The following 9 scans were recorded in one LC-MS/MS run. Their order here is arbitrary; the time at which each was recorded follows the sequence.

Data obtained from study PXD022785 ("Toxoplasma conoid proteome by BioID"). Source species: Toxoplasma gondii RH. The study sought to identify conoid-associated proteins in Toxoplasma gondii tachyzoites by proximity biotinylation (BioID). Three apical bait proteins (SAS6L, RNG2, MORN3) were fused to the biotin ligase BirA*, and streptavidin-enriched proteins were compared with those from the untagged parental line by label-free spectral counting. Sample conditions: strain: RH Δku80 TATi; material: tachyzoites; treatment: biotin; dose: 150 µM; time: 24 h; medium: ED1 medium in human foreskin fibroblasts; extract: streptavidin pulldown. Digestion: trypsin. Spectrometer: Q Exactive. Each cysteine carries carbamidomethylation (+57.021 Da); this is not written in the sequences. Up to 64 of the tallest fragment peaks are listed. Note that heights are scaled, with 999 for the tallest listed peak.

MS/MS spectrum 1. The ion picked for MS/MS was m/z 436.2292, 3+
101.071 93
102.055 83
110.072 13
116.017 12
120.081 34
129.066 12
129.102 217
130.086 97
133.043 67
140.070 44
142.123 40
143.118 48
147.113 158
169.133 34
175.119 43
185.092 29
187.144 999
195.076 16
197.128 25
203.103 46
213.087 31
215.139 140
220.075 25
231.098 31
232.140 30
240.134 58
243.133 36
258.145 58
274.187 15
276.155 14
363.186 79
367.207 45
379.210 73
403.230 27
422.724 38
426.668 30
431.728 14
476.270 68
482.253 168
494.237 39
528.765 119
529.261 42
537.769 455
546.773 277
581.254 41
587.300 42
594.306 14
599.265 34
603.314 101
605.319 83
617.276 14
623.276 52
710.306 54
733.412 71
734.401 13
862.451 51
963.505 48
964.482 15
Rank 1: TIETEKELSEK [very high, 99%]
Fragment ions: E immonium 102.055, y1-H2O 129.102, y1-NH3 130.086, y1 147.113, a2 187.144, b2-H2O 197.128, ET-CO internal 203.103, ET-H2O internal 213.087, b2 215.139, ET internal 231.098, IE internal 243.133, y2-H2O 258.145, y2 276.155, y3 363.186, y6^2+ 367.207, y7-H2O^2+ 422.724, y7^2+ 431.728, y4 476.270, y8^2+ 482.253, y9-H2O^2+ 537.769, y9^2+ 546.773, y5-H2O 587.300, y10-H2O^2+ 594.306, y10^2+ 603.314, y5 605.319, y6 733.412, y7 862.451, y8 963.505
Eluted at 21.7 min

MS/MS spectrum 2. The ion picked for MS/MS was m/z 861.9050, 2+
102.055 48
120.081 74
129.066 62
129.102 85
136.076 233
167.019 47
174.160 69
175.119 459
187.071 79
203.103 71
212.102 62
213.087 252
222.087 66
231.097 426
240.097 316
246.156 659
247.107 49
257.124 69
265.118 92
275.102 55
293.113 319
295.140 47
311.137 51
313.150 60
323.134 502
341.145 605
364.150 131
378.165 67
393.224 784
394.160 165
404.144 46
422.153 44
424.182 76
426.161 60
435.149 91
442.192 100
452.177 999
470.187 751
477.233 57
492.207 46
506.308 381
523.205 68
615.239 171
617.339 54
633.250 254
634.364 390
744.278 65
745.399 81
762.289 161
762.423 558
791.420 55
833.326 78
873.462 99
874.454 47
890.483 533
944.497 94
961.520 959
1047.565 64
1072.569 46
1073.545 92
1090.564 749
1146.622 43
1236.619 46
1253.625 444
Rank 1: (pyro)-QQTEYEAQQQLFAR [very high, 99%]
Fragment ions: E immonium 102.055, F immonium 120.081, Y immonium 136.076, y1 175.119, TE-CO internal 203.103, a2 212.102, TE-H2O internal 213.087, b2-H2O 222.087, TE internal 231.097, b2 240.097, y2 246.156, QQ internal 257.124, EY-CO internal 265.118, EY-H2O internal 275.102, EY internal 293.113, a3 313.150, b3-H2O 323.134, b3 341.145, YEA internal 364.150, y3 393.224, TEY internal 394.160, EYE-H2O internal 404.144, EYE internal 422.153, a4 442.192, b4-H2O 452.177, b4 470.187, YEAQ internal 492.207, y4 506.308, TEYE internal 523.205, b5-H2O 615.239, y5-NH3 617.339, b5 633.250, y5 634.364, b6-H2O 744.278, y6-NH3 745.399, b6 762.289, y6 762.423, b7 833.326, y7-NH3 873.462, y7 890.483, y8-NH3 944.497, y8 961.520, y9-NH3 1073.545, y9 1090.564, y10 1253.625
Eluted at 35.9 min

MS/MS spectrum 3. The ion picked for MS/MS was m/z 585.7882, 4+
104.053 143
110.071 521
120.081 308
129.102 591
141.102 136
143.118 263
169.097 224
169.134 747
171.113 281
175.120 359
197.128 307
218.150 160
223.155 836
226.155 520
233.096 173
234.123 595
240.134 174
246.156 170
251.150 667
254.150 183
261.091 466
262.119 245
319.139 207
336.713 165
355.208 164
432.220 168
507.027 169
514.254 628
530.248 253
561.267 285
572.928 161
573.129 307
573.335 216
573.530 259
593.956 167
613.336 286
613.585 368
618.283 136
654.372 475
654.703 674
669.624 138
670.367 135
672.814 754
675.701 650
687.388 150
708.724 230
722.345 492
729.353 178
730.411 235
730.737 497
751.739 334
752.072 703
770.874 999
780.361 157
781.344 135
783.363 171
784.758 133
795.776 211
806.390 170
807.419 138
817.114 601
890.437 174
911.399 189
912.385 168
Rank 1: NFGLEPAAPVGLDGHNQHMHAK [very high, 99%]
Fragment ions: M immonium 104.053, H immonium 110.071, F immonium 120.081, y1-H2O 129.102, y2 218.150, a2 234.123, PAA internal 240.134, PVG internal 254.150, b2 262.119, b3 319.139, y3 355.208, b4 432.220, y14^3+ 514.254, y9^2+ 530.248, b5 561.267, y17^3+ 593.956, y12^2+ 672.814, y13^2+ 722.345, b7 729.353, y14^2+ 770.874, b8-NH3 783.363, y15^2+ 806.390, y17^2+ 890.437
Eluted at 26.8 min

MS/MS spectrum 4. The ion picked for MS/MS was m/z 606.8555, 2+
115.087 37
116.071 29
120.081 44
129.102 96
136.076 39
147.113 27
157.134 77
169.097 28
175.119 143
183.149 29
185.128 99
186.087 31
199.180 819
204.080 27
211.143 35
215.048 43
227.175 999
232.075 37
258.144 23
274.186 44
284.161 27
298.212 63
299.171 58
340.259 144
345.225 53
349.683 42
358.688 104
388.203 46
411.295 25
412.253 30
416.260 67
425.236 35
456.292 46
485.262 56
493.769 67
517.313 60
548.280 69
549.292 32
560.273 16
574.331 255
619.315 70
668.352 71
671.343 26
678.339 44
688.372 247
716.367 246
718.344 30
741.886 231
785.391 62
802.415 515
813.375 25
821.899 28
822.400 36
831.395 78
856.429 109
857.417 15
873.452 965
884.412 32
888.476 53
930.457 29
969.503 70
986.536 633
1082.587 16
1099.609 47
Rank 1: ILIANNGTAAVR [very high, 99%]
Fragment ions: IA-CO internal 157.134, y1 175.119, IA internal 185.128, AN internal 186.087, a2 199.180, b2 227.175, y2 274.186, LIA internal 298.212, IAN internal 299.171, b3 340.259, y3 345.225, b4 411.295, LIAN internal 412.253, y4 416.260, y10-NH3^2+ 485.262, y10^2+ 493.769, y5 517.313, y6 574.331, y7-NH3 671.343, y7 688.372, y8-NH3 785.391, y8 802.415, y9-NH3 856.429, y9 873.452, y10-NH3 969.503, y10 986.536, y11-NH3 1082.587
Eluted at 27.3 min

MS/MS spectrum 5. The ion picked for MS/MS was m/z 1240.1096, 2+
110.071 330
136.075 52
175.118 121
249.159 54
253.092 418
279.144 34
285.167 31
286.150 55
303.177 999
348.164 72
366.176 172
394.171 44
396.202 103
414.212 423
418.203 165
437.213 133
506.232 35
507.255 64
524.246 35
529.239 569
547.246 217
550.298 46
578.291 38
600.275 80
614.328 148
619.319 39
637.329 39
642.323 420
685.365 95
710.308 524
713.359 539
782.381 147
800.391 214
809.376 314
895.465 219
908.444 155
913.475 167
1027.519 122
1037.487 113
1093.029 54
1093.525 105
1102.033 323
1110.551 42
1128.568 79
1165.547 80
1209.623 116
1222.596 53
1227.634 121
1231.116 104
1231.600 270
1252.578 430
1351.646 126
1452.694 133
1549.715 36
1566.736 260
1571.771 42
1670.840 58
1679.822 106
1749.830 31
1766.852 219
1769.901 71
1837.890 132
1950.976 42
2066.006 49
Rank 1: YIHDLASLNTVSQEVVYEDQR [very high, 99%]
Fragment ions: H immonium 110.071, Y immonium 136.075, y1 175.118, a2 249.159, HD internal 253.092, y2-H2O 285.167, y2-NH3 286.150, y2 303.177, IHD internal 366.176, b3-H2O 396.202, b3 414.212, y3 418.203, HDLA internal 437.213, b4 529.239, y4 547.246, a5 614.328, b5 642.323, a6 685.365, y5 710.308, b6 713.359, b7-H2O 782.381, b7 800.391, y6 809.376, b8-H2O 895.465, y7 908.444, b8 913.475, b9 1027.519, y8 1037.487, y19-H2O^2+ 1093.029, y19-NH3^2+ 1093.525, y19^2+ 1102.033, b10-H2O 1110.551, b10 1128.568, y9 1165.547, b11-H2O 1209.623, b11 1227.634, precursor-NH3^2+ 1231.600, y10 1252.578, y11 1351.646, y12 1452.694, y13-NH3 1549.715, y13 1566.736, b14 1571.771, b15 1670.840, y14 1679.822, y15-NH3 1749.830, y15 1766.852, b16 1769.901, y16 1837.890, y17 1950.976, y18 2066.006
Eluted at 34.5 min

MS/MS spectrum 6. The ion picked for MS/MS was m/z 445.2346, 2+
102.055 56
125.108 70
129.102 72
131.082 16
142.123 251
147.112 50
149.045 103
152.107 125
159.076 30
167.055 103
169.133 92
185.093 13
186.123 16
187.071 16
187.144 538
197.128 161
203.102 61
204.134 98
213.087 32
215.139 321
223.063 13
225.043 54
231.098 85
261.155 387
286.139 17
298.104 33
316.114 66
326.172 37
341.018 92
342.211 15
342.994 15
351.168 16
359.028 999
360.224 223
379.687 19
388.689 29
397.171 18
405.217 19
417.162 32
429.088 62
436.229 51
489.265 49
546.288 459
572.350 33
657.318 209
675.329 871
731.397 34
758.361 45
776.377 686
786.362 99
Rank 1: LTEGEVGGK [very high, 99%]
Fragment ions: E immonium 102.055, y1-H2O 129.102, y1 147.112, EG-CO internal 159.076, y2-H2O 186.123, EG internal 187.071, a2 187.144, b2-H2O 197.128, TE-CO internal 203.102, y2 204.134, TE-H2O internal 213.087, b2 215.139, TE internal 231.098, y3 261.155, GEV internal 286.139, EGE-H2O internal 298.104, EGE internal 316.114, b3-H2O 326.172, y4-H2O 342.211, y4 360.224, y8-H2O^2+ 379.687, y8^2+ 388.689, TEGE internal 417.162, precursor-H2O^2+ 436.229, y5 489.265, y6 546.288, y7-H2O 657.318, y7 675.329, y8-H2O 758.361, y8 776.377
Eluted at 20.7 min

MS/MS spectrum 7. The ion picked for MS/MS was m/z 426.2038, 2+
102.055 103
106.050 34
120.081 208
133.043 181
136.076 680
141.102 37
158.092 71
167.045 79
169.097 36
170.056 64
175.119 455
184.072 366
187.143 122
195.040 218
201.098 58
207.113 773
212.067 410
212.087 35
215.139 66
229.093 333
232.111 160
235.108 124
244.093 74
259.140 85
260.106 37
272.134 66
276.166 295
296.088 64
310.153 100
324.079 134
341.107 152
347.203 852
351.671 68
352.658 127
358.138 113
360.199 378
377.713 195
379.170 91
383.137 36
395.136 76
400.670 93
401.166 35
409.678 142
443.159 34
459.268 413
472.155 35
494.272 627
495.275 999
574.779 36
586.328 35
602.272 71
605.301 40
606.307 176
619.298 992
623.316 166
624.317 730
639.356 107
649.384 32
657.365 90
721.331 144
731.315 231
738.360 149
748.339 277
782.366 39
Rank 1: NNEFATR [very high, 99%]
Fragment ions: E immonium 102.055, F immonium 120.081, y1-NH3 158.092, y1 175.119, a2 201.098, b2-NH3 212.067, b2 229.093, y2-NH3 259.140, y2 276.166, b3-NH3 341.107, y3 347.203, b3 358.138, y4 494.272, y5-H2O 605.301, y5 623.316
Further peaks fit a co-eluting peptide: AYCVANR (2+, m/z 427.20): b2 235.108, y3 360.199, b3 395.136, y4 459.268, y5 619.298, y6 782.366
Eluted at 21.0 min

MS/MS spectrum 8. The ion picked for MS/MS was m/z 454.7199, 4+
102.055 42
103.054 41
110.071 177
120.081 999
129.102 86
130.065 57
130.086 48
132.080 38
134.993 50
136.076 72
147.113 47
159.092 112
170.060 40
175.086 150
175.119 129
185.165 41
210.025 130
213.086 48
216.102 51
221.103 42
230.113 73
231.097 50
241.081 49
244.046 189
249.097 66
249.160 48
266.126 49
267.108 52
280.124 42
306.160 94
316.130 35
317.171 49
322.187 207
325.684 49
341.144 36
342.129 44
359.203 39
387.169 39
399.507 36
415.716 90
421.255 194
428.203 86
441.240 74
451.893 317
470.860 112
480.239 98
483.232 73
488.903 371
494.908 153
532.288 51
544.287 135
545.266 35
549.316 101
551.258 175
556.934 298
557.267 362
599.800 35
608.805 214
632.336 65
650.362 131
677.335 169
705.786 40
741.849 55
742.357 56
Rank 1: FWEHEKEWERPSR [very high, 99%]
Fragment ions: E immonium 102.055, H immonium 110.071, F immonium 120.081, W immonium 159.092, y1 175.119, EH-H2O internal 249.097, EH internal 267.108, a2 306.160, WE internal 316.130, y3 359.203, y6^2+ 415.716, y10^3+ 451.893, y7^2+ 480.239, y11^3+ 494.908, y8^2+ 544.287, y12^3+ 556.934, y12^3+ iso1 557.267, y9-H2O^2+ 599.800, y9^2+ 608.805, y10^2+ 677.335
Eluted at 24.2 min

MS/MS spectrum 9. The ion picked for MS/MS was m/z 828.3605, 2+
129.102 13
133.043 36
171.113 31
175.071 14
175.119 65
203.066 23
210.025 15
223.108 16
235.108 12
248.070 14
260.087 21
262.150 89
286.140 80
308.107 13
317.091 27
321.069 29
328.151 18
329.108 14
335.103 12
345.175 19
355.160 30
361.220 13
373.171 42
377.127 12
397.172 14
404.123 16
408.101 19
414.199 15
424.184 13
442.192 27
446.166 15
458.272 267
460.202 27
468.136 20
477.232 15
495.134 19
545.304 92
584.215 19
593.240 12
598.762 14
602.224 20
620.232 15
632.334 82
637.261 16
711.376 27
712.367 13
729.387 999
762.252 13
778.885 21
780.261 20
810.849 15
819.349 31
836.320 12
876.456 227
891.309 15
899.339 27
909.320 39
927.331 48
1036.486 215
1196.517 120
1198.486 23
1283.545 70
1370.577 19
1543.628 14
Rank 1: LGDSSCCFPSSPVSR [very high, 99%]
Fragment ions: C(cam) immonium 133.043, b2 171.113, SS internal 175.071, y1 175.119, DS internal 203.066, SC internal 248.070, GDS internal 260.087, y2 262.150, b3 286.140, CF internal 308.107, SSC-H2O internal 317.091, CC internal 321.069, SSC internal 335.103, a4 345.175, b4-H2O 355.160, y3 361.220, b4 373.171, SCC internal 408.101, b5-H2O 442.192, y4 458.272, b5 460.202, CCF internal 468.136, SSCC internal 495.134, y5 545.304, y10^2+ 598.762, b6-H2O 602.224, b6 620.232, y6 632.334, y7-H2O 711.376, y7-NH3 712.367, y7 729.387, b7-H2O 762.252, b7 780.261, precursor-H2O^2+ 819.349, y8 876.456, a8 899.339, b8-H2O 909.320, b8 927.331, y9 1036.486, y10 1196.517, y11 1283.545, y12 1370.577
Eluted at 29.6 min